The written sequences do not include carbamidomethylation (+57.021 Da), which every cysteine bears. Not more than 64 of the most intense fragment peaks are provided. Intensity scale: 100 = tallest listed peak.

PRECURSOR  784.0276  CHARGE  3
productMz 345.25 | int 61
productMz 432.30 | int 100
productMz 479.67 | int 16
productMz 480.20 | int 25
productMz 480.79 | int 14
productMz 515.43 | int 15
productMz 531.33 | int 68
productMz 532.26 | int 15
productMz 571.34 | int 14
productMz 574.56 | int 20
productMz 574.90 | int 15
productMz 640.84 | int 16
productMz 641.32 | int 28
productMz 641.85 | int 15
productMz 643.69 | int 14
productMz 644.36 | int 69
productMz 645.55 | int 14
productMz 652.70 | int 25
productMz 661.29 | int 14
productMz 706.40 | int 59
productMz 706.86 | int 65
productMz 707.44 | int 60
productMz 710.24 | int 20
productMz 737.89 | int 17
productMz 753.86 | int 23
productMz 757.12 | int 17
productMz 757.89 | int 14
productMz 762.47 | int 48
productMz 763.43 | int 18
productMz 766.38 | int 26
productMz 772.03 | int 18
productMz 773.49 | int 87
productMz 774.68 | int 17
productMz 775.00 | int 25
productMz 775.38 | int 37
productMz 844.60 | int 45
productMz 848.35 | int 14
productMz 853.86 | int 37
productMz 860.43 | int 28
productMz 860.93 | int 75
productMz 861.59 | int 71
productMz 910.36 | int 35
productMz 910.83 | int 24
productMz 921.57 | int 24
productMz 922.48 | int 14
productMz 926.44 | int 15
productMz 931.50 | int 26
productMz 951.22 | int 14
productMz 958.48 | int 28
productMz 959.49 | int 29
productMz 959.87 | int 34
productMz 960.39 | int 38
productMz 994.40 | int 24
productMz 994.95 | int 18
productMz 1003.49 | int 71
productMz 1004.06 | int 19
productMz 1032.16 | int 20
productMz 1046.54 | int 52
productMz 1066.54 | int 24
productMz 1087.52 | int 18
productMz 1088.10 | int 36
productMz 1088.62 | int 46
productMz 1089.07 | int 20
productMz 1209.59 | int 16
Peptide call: AM[+15.9949]PM[+15.9949]HIADNAGYDSAELVSGLR, secure, 99%
Modifications: oxidation on M2 and oxidation on M4
Monoisotopic mass: 2349.0729 Da
Intensity explained: 48%
Cleavages seen: 11 of 21
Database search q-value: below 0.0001
Interpreted peaks: 345.25 is y3 | 432.30 is y4 | 531.33 is y5 | 532.26 is y5 isotope | 571.34 is b11++ | 644.36 is y6 | 645.55 is y6 isotope | 652.70 is b12++ | 710.24 is b13++ | 753.86 is b14++ | 766.38 is b7-H2O | 773.49 is y7 | 774.68 is y7 isotope | 775.00 is y15-H2O++ | 844.60 is y8 | 853.86 is b16++ | 910.36 is b17++ | 931.50 is y9 | 960.39 is b18++ | 1003.49 is b19++ | 1032.16 is b20++ | 1046.54 is y10 | 1066.54 is y20++ or b10-H2O | 1088.62 is b21++ | 1209.59 is y11

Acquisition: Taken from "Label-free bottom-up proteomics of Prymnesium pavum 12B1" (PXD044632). This sample is of Prymnesium parvum origin. The sample: strain: 12B1; material: lyophilized cell pellet; extract: tryptic peptides (urea/SDS lysate). The proteins underwent trypsin digestion. Instrument = Orbitrap Fusion; fragmentation = CID. Fragment masses are of low resolution, good to about 0.5 m/z.